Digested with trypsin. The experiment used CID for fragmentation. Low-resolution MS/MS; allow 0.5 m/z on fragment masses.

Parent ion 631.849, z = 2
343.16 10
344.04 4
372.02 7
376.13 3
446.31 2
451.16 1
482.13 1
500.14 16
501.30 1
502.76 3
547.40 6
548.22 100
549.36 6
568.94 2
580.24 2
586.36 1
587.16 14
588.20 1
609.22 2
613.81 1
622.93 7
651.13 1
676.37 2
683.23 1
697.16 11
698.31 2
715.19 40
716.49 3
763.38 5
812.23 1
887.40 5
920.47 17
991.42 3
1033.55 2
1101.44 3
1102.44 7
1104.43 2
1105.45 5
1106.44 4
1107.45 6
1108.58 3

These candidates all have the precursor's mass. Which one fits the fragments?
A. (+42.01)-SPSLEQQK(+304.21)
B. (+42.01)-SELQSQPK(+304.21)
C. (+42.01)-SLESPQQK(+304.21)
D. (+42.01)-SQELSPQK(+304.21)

Candidate B, (+42.01)-SELQSQPK(+304.21).

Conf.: very high
Labelled peaks: y2+ (548.22), b6+ (715.19), b4+ (500.14), b5+ (587.16), b6-H2O+ (697.16), parent-H2O++ (622.93), b3+ (372.02), y2+ isotope (549.36), y4+ (763.38), y6++ (502.76), y3+ (676.37), b5+ isotope (588.20), b4-H2O+ (482.13), b7+ (812.23), b4+ isotope (501.30)